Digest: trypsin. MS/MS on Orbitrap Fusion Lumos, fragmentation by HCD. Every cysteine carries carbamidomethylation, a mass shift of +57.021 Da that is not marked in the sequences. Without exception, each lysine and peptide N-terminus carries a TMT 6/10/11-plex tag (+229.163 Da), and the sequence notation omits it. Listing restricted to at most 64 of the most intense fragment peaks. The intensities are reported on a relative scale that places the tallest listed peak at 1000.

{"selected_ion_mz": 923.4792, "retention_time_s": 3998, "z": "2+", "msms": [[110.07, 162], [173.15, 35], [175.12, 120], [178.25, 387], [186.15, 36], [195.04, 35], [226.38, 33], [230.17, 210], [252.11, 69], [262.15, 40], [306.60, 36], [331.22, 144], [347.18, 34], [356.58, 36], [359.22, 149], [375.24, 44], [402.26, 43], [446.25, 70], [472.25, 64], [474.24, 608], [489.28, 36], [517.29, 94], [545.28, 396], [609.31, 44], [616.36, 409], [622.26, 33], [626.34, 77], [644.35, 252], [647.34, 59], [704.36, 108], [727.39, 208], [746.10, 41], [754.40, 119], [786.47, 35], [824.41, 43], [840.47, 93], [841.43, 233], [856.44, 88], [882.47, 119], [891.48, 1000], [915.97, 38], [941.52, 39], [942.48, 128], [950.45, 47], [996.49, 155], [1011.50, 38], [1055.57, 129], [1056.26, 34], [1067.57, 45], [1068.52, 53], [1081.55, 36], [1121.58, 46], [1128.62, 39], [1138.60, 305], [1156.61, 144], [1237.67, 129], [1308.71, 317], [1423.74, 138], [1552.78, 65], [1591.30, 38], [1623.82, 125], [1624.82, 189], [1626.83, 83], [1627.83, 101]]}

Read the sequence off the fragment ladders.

With a charge of 2+, the precursor at m/z 923.4792 amounts to 1844.944 Da as a neutral molecule.

y ions in order from the C-terminus, measured from water plus a proton (19.018):
y1 175.12: +156.10 = R
y2 262.15: +87.03 = S
y3 375.24: +113.09 = L/I
y4 489.28: +114.04 = N
y5 626.34: +137.06 = H
y? 754.40: +128.06 = a mass that would fit Q, or A + G
y? 841.43: +87.03 = S
y? 942.48: +101.05 = T
y? 1055.57: +113.09 = L/I
Remainder from the last y ion to MH+: 790.38 = an unresolved gap

b fragments, read from the N-terminus, starting with one proton (1.007):
b1 359.22: +358.21 = E with the terminal +229.16
b2 474.24: +115.02 = D
b3 545.28: +71.04 = A
b4 644.35: +99.07 = V

Joining the ladders at b 644.35 and y 1055.57: 147.04 = M(+15.99)

So far the sequence reads EDAVM[+15.9949]LTS[128.06 Da]HNLSR, with masses in place of the unread parts. I and L are not distinguished.

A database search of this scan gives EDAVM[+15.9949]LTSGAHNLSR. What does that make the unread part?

The gap of 128.06 is GA, calculated 128.059.
Total: 1844.925 Da calculated, 1844.944 Da from the precursor.

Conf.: very high, 99%
Peak identities:
110.07,imm. H
175.12,y1
230.17,whole tag
262.15,y2
331.22,a1
359.22,b1
375.24,y3
446.25,a2
472.25,y4-NH3
474.24,b2
489.28,y4
517.29,a3
545.28,b3
609.31,y5-NH3
616.36,a4
626.34,y5
644.35,b4
727.39,b5-CH4SO
754.40,y7
824.41,y8-NH3
840.47,b6-CH4SO
841.43,y8
891.48,precursor-CH4SO^2
941.52,b7-CH4SO
942.48,y9
1055.57,y10
1138.60,y11-CH4SO
1156.61,b10-CH4SO
1237.67,y12-CH4SO
1308.71,y13-CH4SO
1423.74,y14-CH4SO